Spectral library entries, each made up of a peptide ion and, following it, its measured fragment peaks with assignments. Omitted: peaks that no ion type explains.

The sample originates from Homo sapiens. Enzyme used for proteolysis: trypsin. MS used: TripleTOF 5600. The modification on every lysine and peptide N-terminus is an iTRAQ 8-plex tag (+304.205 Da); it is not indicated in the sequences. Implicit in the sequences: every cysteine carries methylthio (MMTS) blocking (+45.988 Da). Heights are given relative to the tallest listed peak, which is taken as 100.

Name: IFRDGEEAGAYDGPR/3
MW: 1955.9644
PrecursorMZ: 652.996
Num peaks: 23
112.088 5 imm. R-NH3
136.076 13 imm. Y
155.081 5 internal GP
175.120 17 y1
255.145 8 y2-NH3
272.176 3 y2
279.099 3 internal YD
295.144 2 y5-H2O²⁺
312.166 11 y3-NH3
329.192 100 y3
390.298 2 a1
418.294 15 b1
565.363 3 b2
576.312 6 b7²⁺
678.332 3 y6
735.351 5 y7
806.391 6 y8
935.407 3 y9
1279.667 5 b9
1350.699 8 b10
1539.693 2 y14
1628.797 8 b12
1956.973 31 prec
Reliability: 0.99

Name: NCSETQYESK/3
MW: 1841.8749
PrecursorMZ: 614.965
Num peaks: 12
136.077 100 imm. Y
305.211 21 tag ion
419.253 62 b1
451.315 56 y1
538.347 88 y2
568.245 29 b2
655.282 18 b3
667.391 39 y3
756.333 16 a4
784.332 56 b4
830.453 23 y4
1013.434 44 b6
Reliability: 0.99

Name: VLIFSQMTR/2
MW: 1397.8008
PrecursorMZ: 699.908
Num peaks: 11
175.120 9 y1
376.294 6 a1
404.281 38 b1
517.355 14 b2
602.445 6 a3
622.289 6 y5
630.445 5 b3
769.367 6 y6
882.456 14 y7
995.526 38 y8
1398.801 100 prec
Reliability: 0.99

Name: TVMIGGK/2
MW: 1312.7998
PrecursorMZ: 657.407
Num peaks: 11
406.259 69 b1
451.311 77 y1
487.312 43 b2-H2O
505.329 100 b2
508.338 33 y2
565.356 56 y3
636.374 75 b3
678.436 19 y4
749.458 28 b4
809.473 44 y5
908.552 35 y6
Reliability: 0.99

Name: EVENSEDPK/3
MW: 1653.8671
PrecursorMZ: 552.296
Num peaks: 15
102.055 12 imm. E
274.688 23 y2²⁺
305.211 19 tag ion
406.255 7 a1
434.254 62 b1
451.323 51 y1
533.324 34 b2
548.372 100 y2
634.377 7 a3
662.367 20 b3
663.400 9 y3
776.409 22 b4
845.442 8 b5-H2O
992.476 7 b6
1090.504 5 b7-NH3
Reliability: 0.99